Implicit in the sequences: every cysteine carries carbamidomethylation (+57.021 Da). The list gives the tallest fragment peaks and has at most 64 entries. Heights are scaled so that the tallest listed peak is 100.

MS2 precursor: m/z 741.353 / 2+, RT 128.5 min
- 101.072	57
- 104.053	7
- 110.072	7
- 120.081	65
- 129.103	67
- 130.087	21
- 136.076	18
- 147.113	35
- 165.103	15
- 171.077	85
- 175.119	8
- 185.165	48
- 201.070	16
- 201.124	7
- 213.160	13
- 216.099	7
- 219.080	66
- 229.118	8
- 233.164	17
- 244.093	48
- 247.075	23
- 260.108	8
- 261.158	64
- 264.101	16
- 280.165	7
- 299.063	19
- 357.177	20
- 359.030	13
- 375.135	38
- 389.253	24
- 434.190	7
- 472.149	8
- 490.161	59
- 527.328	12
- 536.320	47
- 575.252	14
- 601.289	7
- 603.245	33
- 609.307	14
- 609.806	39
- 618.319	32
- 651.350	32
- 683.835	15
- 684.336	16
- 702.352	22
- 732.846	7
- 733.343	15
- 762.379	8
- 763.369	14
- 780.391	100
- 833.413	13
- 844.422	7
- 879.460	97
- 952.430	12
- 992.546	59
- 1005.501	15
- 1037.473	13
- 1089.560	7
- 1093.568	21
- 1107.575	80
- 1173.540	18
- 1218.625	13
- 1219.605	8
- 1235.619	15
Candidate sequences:
* N[Deamidated]MQDLVEDFKNK: 99%
Modified residues: deamidation on N1
Molecular formula: C63H100N16O23S
Calculated mass: 1480.6868 Da
Organism: Homo sapiens
Order taken from the database: none
Fragment annotation: 780.391 is y6+, 879.460 is y7+, 1107.575 is y9+, 129.103 is y1-H2O+, 219.080 is a2+, 120.081 is imm(F), 261.158 is y2+, 992.546 is y8+, 490.161 is b4+, 101.072 is imm(Q), 185.165 is LV-CO internal, 244.093 is QD internal, 536.320 is y4+, 609.806 is y10-NH3++, 375.135 is b3+, 147.113 is y1+, 603.245 is b5+, 651.350 is y5+, 618.319 is y10++, 389.253 is y3+, 247.075 is b2+, 130.087 is y1-NH3+, 357.177 is QDL internal, 684.336 is y11++ isotope, 1235.619 is y10+, 683.835 is y11++, 609.307 is y10-H2O++, 575.252 is a5+, 763.369 is y6-NH3+, 213.160 is LV internal, 260.108 is MQ internal, 762.379 is y6-H2O+, 229.118 is DL internal, 472.149 is b4-H2O+, 1089.560 is y9-H2O+, 104.053 is imm(M), 201.124 is DL-CO internal, 216.099 is QD-CO internal, 732.846 is precursor-NH3++

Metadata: Organism: Homo sapiens. Experimental condition: material: cell line. Protein cleavage by trypsin. Dissociation method: HCD.